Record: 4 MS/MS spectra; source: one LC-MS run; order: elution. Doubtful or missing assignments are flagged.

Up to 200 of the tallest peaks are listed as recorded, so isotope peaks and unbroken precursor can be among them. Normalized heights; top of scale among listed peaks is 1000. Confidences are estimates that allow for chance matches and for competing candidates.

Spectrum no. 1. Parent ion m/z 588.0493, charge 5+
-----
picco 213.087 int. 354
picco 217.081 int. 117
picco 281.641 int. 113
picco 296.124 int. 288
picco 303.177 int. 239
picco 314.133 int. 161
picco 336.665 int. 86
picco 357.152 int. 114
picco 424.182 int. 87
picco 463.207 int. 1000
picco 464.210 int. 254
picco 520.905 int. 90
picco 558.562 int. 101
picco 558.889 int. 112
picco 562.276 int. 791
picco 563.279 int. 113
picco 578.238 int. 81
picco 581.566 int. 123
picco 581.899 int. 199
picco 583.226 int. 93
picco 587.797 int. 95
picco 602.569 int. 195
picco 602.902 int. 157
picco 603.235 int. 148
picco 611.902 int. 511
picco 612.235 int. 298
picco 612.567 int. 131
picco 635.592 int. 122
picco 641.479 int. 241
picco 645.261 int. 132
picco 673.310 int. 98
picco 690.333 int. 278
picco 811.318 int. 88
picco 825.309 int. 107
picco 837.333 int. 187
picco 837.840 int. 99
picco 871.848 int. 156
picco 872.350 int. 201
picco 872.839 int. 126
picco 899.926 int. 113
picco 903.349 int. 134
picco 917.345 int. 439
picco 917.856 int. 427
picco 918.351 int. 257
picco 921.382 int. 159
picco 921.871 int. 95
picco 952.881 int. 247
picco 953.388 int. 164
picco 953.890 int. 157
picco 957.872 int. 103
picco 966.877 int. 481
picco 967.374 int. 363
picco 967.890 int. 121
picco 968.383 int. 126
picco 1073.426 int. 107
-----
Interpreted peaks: 303.177 [y3], 463.207 [y4], 562.276 [y5], 281.641 [y5(2+)], 690.333 [y6], 314.133 [b3], 837.333 [b15(2+)], 558.562 [b15(3+)], 917.345 [b16(2+)], 611.902 [b16(3+)], 966.877 [b17(2+)], 673.310 [y6-NH3], 296.124 [b3-H2O], 957.872 [b17-H2O(2+)], 213.087 [int. PD], 217.081 [int. ES], 464.210 [y4 M+1], 563.279 [y5 M+1], 612.235 [b16(3+) M+1], 612.567 [b16(3+) M+2], 837.840 [b15(2+) M+1], 967.374 [b17(2+) M+1]
Matches:
1) SPESGHTEVEHC(+57.02)HGEC(+57.02)VPDTQVC(+57.02)GAR picked at isotope +1	probable, 90%
Modified residues: carbamidomethylation on C12, carbamidomethylation on C16 and carbamidomethylation on C23; Formula: C116H179N39O45S3; Theoretical neutral mass: 2934.2079 Da; Backbone bonds with an ion: 8 of 25; From protein: WD repeat domain 54 (WDR54, A0A8C0RPD1)

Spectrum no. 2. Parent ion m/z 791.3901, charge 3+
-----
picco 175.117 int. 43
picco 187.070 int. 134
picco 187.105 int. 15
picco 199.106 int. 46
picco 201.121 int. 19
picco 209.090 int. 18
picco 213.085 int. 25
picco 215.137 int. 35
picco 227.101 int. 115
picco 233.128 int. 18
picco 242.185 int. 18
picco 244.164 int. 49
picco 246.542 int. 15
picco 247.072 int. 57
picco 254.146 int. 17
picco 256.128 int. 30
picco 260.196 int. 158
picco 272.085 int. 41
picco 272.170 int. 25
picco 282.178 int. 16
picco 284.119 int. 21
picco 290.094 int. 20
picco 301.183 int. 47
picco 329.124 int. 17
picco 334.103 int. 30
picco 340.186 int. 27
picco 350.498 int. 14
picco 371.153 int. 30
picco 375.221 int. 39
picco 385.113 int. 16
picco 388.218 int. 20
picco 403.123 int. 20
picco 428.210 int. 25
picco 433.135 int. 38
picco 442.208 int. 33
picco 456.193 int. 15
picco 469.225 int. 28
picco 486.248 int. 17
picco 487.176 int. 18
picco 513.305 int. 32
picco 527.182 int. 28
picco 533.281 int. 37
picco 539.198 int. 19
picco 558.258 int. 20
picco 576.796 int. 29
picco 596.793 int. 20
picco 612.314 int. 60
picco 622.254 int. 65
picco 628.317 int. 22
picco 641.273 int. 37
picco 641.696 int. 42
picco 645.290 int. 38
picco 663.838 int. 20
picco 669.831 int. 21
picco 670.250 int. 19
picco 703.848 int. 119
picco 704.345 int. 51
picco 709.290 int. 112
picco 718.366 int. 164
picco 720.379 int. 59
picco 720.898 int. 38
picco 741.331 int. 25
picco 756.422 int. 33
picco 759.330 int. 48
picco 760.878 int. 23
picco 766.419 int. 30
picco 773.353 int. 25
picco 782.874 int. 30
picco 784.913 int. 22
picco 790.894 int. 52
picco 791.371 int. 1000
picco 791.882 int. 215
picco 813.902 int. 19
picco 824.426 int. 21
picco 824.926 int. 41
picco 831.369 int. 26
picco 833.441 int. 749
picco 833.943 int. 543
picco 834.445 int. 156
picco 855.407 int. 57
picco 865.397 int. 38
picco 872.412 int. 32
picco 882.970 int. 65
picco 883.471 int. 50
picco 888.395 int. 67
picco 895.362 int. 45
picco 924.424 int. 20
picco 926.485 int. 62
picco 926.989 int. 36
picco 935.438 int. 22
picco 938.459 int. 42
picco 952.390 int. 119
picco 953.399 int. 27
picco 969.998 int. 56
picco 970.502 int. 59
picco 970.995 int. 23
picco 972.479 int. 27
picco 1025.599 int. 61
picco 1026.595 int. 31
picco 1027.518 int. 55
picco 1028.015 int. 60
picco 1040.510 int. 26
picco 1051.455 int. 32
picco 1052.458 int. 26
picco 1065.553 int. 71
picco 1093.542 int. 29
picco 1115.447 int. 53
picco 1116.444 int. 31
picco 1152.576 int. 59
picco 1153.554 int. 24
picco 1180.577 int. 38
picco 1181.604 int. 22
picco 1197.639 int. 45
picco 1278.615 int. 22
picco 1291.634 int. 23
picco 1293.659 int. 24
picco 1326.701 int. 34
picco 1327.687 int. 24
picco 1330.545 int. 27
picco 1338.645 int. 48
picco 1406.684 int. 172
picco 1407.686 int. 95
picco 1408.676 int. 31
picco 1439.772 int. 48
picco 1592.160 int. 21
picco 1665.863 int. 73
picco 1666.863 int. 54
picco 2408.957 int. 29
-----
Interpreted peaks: 260.196 [y2], 375.221 [y3], 756.422 [y7], 1025.599 [y9], 513.305 [y9(2+)], 1197.639 [y11], 1326.701 [y12], 663.838 [y12(2+)], 1439.772 [y13], 720.379 [y13(2+)], 784.913 [y14(2+)], 1665.863 [y15], 833.441 [y15(2+)], 882.970 [y16(2+)], 926.485 [y17(2+)], 969.998 [y18(2+)], 1027.518 [y19(2+)], 187.070 [b2], 433.135 [b4], 242.185 [y2-H2O], 824.426 [y15-H2O(2+)], 824.926 [y15-NH3(2+)], 272.085 [int. DSS-H2O], 290.094 [int. DSS], 334.103 [int. MDS], 340.186 [int. PEL], 469.225 [int. PELE], 641.273 [int. PELEGD], 833.943 [y15(2+) M+1], 834.445 [y15(2+) M+2], 883.471 [y16(2+) M+1], 926.989 [y17(2+) M+1], 970.502 [y18(2+) M+1], 970.995 [y18(2+) M+2], 1026.595 [y9 M+1], 1028.015 [y19(2+) M+1], 1666.863 [y15 M+1]
Matches:
1) GEMDSSVPELEGDLRGPQVDIK picked at isotope +1	secure, 99%
Modified residues: none; Formula: C99H163N27O38S; Theoretical neutral mass: 2370.1373 Da; Backbone bonds with an ion: 14 of 21

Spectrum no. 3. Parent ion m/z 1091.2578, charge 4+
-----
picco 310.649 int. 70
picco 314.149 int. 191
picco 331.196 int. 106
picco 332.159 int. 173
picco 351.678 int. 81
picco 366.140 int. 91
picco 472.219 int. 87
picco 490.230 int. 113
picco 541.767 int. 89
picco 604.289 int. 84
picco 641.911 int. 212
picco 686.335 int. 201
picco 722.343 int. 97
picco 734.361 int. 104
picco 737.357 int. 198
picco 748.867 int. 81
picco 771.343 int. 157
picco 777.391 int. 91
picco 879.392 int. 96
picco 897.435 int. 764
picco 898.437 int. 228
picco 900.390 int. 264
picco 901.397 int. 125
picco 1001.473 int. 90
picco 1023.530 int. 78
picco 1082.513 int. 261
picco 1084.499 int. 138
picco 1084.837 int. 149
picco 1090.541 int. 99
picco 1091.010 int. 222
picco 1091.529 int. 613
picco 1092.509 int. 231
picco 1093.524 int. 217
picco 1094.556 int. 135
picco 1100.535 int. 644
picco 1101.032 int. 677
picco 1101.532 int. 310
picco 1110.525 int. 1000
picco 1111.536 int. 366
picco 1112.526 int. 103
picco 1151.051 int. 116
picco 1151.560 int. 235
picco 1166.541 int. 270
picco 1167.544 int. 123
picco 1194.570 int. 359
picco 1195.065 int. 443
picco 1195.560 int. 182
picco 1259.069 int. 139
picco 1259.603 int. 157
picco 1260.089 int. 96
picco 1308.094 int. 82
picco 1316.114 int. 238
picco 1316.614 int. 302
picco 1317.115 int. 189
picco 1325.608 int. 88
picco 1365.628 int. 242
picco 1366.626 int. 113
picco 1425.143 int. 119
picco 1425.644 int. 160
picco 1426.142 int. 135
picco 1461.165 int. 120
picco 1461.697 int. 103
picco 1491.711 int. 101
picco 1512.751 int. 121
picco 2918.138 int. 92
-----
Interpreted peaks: 331.196 [y3], 686.335 [y6], 897.435 [y8], 1166.541 [y11], 1365.628 [y13], 1001.473 [y19(2+)], 1100.535 [y21(2+)], 1151.051 [y22(2+)], 1194.570 [y23(2+)], 1259.069 [y24(2+)], 1425.143 [y27(2+)], 1084.499 [y31(3+)], 771.343 [b6], 900.390 [b7], 1110.525 [b9], 604.289 [b10(2+)], 1316.114 [b24(2+)], 1461.697 [y14-NH3], 490.230 [b8-H2O(2+)], 1091.010 [precursor(4+)], 314.149 [int. PFS-H2O], 332.159 [int. PFS], 737.357 [int. PHYEPI], 898.437 [y8 M+1], 901.397 [b7 M+1], 1084.837 [y31(3+) M+1], 1101.032 [y21(2+) M+1], 1101.532 [y21(2+) M+2], 1111.536 [b9 M+1], 1151.560 [y22(2+) M+1], 1167.544 [y11 M+1], 1195.065 [y23(2+) M+1], 1195.560 [y23(2+) M+2], 1316.614 [b24(2+) M+1], 1317.115 [b24(2+) M+2], 1366.626 [y13 M+1], 1425.644 [y27(2+) M+1], 1426.142 [y27(2+) M+2]
Matches:
1) EMLPHYEPIPFSASMNESTPTGITDHIAQGPDPNPEESPK picked at isotope +1	probable, 90%
Modified residues: none; Formula: C190H286N48O66S2; Theoretical neutral mass: 4359.9940 Da; Backbone bonds with an ion: 16 of 39; From protein: OCIA domain-containing protein 1 (OCIAD1, A0A8C0SG06)

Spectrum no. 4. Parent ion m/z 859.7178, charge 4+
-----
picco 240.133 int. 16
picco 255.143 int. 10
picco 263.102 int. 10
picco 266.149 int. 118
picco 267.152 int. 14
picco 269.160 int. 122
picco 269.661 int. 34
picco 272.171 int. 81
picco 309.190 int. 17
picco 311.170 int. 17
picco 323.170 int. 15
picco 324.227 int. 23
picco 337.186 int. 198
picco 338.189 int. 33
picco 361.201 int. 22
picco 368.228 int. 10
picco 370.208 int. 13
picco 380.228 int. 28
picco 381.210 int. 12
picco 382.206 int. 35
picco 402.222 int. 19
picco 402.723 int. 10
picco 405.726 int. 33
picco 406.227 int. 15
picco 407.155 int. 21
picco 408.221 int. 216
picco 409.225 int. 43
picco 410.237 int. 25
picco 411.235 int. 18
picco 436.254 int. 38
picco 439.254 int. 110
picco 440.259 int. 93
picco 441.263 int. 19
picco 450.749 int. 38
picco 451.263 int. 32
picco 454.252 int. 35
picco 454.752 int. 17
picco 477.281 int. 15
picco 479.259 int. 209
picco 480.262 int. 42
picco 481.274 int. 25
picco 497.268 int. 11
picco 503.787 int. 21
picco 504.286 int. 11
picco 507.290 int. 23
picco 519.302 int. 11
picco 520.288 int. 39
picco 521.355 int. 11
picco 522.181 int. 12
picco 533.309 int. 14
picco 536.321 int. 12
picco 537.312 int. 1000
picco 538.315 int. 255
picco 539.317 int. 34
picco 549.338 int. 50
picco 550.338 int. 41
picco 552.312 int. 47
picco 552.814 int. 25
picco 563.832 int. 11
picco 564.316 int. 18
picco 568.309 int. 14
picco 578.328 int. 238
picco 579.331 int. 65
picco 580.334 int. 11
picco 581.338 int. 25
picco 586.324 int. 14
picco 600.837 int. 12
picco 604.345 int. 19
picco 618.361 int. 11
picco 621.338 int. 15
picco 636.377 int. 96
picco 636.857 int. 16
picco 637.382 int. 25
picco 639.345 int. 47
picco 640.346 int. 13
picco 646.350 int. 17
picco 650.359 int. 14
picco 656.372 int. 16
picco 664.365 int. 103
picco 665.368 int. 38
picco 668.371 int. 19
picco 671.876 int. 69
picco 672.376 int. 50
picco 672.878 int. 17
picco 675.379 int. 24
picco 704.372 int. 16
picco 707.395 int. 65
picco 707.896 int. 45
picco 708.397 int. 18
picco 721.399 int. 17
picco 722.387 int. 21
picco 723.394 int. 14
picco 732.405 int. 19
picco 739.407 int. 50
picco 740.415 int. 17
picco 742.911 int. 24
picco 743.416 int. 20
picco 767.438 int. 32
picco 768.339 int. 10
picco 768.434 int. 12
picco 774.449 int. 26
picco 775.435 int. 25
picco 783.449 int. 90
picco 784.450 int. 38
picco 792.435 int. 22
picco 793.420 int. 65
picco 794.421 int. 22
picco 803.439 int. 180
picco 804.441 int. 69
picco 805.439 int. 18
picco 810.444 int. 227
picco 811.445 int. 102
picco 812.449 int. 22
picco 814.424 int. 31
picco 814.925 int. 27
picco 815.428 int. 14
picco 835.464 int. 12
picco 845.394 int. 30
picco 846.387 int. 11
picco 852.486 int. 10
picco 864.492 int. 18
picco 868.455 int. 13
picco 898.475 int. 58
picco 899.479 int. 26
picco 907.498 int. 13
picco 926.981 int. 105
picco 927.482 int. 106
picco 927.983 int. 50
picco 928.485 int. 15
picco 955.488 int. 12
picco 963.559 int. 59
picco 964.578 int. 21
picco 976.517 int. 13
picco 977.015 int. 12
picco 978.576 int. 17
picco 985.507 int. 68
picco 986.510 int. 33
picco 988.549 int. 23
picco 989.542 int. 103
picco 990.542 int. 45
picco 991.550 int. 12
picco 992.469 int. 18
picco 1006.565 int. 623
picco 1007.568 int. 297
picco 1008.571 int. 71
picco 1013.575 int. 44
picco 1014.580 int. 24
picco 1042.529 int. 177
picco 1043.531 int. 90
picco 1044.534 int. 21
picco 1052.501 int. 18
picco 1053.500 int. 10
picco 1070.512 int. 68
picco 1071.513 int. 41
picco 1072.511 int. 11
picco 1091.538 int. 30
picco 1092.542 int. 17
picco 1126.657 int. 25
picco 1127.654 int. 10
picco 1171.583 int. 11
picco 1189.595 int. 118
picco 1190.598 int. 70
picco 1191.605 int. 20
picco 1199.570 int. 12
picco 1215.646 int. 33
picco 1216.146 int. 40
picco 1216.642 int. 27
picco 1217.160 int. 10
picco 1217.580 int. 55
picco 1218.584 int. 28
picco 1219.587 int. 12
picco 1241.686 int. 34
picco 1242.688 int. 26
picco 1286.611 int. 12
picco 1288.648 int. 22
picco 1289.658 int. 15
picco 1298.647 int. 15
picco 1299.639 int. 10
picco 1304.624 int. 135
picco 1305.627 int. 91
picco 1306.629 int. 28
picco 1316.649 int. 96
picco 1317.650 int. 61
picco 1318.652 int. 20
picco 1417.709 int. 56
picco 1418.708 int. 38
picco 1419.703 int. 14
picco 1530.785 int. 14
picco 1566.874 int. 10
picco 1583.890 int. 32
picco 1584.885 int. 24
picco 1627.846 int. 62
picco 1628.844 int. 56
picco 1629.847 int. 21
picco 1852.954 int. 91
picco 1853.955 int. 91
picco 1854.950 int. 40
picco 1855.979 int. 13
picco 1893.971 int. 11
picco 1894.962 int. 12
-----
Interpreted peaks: 272.171 [y2], 537.312 [y5], 636.377 [y6], 783.449 [y7], 898.475 [y8], 985.507 [y9], 1042.529 [y10], 1189.595 [y11], 1304.624 [y12], 1417.709 [y13], 1530.785 [y14], 1627.846 [y15], 814.424 [y15(2+)], 1852.954 [y18], 926.981 [y18(2+)], 976.517 [y19(2+)], 1215.646 [y25(2+)], 269.160 [b2], 411.235 [b4], 581.338 [b6], 668.371 [b7], 739.407 [b8], 370.208 [b8(2+)], 810.444 [b9], 405.726 [b9(2+)], 907.498 [b10], 454.252 [b10(2+)], 1006.565 [b11], 503.787 [b11(2+)], 552.312 [b12(2+)], 600.837 [b13(2+)], 671.876 [b15(2+)], 707.395 [b16(2+)], 742.911 [b17(2+)], 1583.890 [b18], 255.143 [y2-NH3], 520.288 [y5-NH3], 1171.583 [y11-H2O], 1286.611 [y12-H2O], 323.170 [b3-NH3], 564.316 [b6-NH3], 650.359 [b7-H2O], 721.399 [b8-H2O], 722.387 [b8-NH3], 361.201 [b8-H2O(2+)], 793.420 [b9-NH3], 988.549 [b11-H2O], 989.542 [b11-NH3], 978.576 [a11], 240.133 [int. PAA], 263.102 [int. DF], 266.149 [int. PPA], 311.170 [int. PAAA], 324.227 [int. PLL], 337.186 [int. PPAA], 382.206 [int. PAAAA], 407.155 [int. DFGS], 408.221 [int. PPAAA], 410.237 [int. PAAGL], 436.254 [int. PGAPL], 439.254 [int. PLLD], 479.259 [int. PPAAAA], 481.274 [int. PAAAAV], 497.268 [int. PAAGLS], 533.309 [int. PVPPAA], 549.338 [int. PGAPLL], 586.324 [int. PLLDF], 267.152 [int. PPA M+1], 338.189 [int. PPAA M+1], 406.227 [b9(2+) M+1], 409.225 [int. PPAAA M+1], 454.752 [b10(2+) M+1], 480.262 [int. PPAAAA M+1], 504.286 [b11(2+) M+1], 538.315 [y5 M+1], 539.317 [y5 M+2], 552.814 [b12(2+) M+1], 637.382 [y6 M+1], 672.376 [b15(2+) M+1], 672.878 [b15(2+) M+2], 707.896 [b16(2+) M+1], 708.397 [b16(2+) M+2], 723.394 [b8-NH3 M+1], 740.415 [b8 M+1], 743.416 [b17(2+) M+1], 784.450 [y7 M+1], 794.421 [b9-NH3 M+1], 811.445 [b9 M+1], 812.449 [b9 M+2], 814.925 [y15(2+) M+1], 815.428 [y15(2+) M+2], 899.479 [y8 M+1], 927.482 [y18(2+) M+1], 927.983 [y18(2+) M+2], 928.485 [y18(2+) M+3], 977.015 [y19(2+) M+1], 986.510 [y9 M+1], 990.542 [b11-NH3 M+1], 991.550 [b11-NH3 M+2], 1007.568 [b11 M+1], 1008.571 [b11 M+2], 1043.531 [y10 M+1], 1044.534 [y10 M+2], 1190.598 [y11 M+1], 1191.605 [y11 M+2], 1216.146 [y25(2+) M+1], 1216.642 [y25(2+) M+2], 1305.627 [y12 M+1], 1306.629 [y12 M+2], 1418.708 [y13 M+1], 1419.703 [y13 M+2], 1584.885 [b18 M+1], 1628.844 [y15 M+1], 1629.847 [y15 M+2], 1853.955 [y18 M+1], 1854.950 [y18 M+2]
Matches:
1) K(+43.01)PAAGLSAAPVPPAAAAVPGAPLLDFGSDFVPPAPR	uncertain, 55%
2) (+43.01)-KPAAGLSAAPVPPAAAAVPGAPLLDFGSDFVPPAPR	outside chance, 20%

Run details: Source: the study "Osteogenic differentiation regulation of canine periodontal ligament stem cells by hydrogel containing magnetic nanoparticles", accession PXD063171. Taxonomy: Canis lupus lupus. Proteins extracted in urea/TEAB with protease inhibitor (EasyPep kit), reduced with TCEP, alkylated with iodoacetamide, digested 3 h, cleaned up, dried and resuspended in 0.1% formic acid; analysed on a Q Exactive. Conditions of this sample: material: periodontal ligament stem cells. The protease here was trypsin. MS instrument: Q Exactive.